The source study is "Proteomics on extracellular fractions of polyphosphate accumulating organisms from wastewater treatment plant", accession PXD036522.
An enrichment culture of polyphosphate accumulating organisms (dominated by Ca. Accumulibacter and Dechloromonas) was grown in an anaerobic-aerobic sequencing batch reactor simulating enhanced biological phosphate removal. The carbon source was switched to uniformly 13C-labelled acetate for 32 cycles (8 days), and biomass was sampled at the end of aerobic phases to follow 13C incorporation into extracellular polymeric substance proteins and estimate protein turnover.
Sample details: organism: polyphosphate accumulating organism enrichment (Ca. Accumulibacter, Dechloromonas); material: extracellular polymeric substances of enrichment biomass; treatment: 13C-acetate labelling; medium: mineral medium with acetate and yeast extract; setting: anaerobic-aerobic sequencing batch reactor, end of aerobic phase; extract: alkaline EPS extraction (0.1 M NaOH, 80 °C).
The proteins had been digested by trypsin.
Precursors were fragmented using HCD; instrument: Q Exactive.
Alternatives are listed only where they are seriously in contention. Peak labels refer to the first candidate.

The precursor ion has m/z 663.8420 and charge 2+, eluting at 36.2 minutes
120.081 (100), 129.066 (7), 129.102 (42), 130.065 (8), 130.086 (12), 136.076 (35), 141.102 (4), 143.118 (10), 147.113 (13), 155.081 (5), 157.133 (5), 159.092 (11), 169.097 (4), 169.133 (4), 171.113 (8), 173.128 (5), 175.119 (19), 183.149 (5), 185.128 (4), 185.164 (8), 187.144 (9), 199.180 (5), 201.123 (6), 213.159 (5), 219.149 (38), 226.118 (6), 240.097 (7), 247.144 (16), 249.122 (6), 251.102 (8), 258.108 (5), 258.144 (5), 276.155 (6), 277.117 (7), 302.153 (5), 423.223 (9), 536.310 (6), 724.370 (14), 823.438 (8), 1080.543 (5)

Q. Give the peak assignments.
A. y1 = 147.113 | y2 = 276.155 | y3 = 423.223 | y4 = 536.310 | y6 = 724.370 | y7 = 823.438 | y9 = 1080.543 | b2 = 247.144 | y1-18 = 129.102 | y1-17 = 130.086 | y2-18 = 258.144 | a2 = 219.149 | int EQ-18 = 240.097 | int FE-28 = 249.122 | int EQ = 258.108 | int FE = 277.117 | int GML = 302.153 | immonium F = 120.081

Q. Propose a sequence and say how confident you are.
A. VFEQVGMLFEK, high

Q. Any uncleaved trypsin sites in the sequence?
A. None.

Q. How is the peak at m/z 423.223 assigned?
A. The identity of the m/z 423.223 peak is y3: the last 3 residues (FEK), charge 1+.

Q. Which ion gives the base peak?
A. Peak m/z 120.081 -> immonium F: the immonium ion of phenylalanine.

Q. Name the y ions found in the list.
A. y1, y2, y3, y4, y6, y7 and y9.